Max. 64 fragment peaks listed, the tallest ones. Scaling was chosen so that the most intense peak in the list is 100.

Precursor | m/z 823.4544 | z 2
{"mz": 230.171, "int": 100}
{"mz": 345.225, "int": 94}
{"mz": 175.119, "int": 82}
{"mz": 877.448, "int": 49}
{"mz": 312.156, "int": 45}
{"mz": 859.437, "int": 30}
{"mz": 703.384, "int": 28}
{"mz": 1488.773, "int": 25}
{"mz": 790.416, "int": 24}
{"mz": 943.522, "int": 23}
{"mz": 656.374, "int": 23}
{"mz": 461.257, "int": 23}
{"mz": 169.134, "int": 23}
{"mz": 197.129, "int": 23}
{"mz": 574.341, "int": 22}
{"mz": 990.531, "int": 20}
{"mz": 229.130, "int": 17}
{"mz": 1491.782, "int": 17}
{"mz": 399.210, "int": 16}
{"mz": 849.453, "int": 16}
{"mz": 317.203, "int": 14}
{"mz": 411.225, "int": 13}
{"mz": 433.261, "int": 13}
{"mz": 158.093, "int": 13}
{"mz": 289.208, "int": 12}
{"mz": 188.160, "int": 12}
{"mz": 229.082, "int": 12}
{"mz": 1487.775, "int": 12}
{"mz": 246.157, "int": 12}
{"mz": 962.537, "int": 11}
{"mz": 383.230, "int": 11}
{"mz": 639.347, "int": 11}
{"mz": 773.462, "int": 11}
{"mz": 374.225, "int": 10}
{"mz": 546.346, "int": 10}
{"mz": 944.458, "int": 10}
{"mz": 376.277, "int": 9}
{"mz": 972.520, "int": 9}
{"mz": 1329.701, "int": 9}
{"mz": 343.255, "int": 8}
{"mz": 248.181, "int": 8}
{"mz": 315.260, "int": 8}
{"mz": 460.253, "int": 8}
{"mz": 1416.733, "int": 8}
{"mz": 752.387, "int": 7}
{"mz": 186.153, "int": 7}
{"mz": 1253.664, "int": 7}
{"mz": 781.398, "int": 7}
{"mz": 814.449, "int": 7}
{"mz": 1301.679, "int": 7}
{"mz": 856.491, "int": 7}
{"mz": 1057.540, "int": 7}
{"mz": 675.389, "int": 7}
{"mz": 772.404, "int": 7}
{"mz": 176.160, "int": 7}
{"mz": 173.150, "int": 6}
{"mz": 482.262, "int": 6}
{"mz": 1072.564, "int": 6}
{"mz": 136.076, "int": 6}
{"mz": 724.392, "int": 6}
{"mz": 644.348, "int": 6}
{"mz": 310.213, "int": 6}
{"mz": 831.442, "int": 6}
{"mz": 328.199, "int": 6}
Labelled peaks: y1 = 175.119, y2 = 246.157, y3 = 345.225, y4 = 460.253, y6 = 656.374, y8 = 856.491, y9 = 943.522, y10 = 1072.564, y13 = 1329.701, b1 = 317.203, b2 = 374.225, b3 = 461.257, b4 = 574.341, b5 = 703.384, b6 = 790.416, b7 = 877.448, b8 = 990.531, b11 = 1301.679, y1-NH3 = 158.093, y2-NH3 = 229.130, y3-NH3 = 328.199, y6-NH3 = 639.347, b6-H2O = 772.404, b7-H2O = 859.437, b8-H2O = 972.520, a1 = 289.208, a3 = 433.261, a4 = 546.346, a5 = 675.389, a7 = 849.453, a8 = 962.537, parent-H2O^2+ = 814.449, internal PV-CO = 169.134, internal PV = 197.129, internal IPV = 310.213, internal PVD = 312.156, internal PVDV = 411.225, internal PVDVA = 482.262, whole tag = 230.171
Best match: [TMT6plex]-SGSLESSIPVDVAR, probability 99%
Chemical formula: C67[13C]4H121N18[15N]O25 | Calculated mass: 1644.8886 Da | Cleavages seen: 12 of 13 | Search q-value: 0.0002 | Protein match: TBC1 domain family member 10B (Tbc1d10b, Q8BHL3) | Residues: 302-315 | Observed mass: 1644.894 Da | Termini: one end was not made by the enzyme | Order not fixed by the main ion series: P9-V10

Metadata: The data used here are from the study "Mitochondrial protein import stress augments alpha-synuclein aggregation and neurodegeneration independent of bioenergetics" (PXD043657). organism=Mus musculus. The sample: material: spinal cord, Triton X-100 insoluble fraction; extract: 0.5% Triton X-100 insoluble fraction. Peptides were produced with trypsin as the protease. Measurements were performed with Orbitrap Fusion Lumos as the instrument.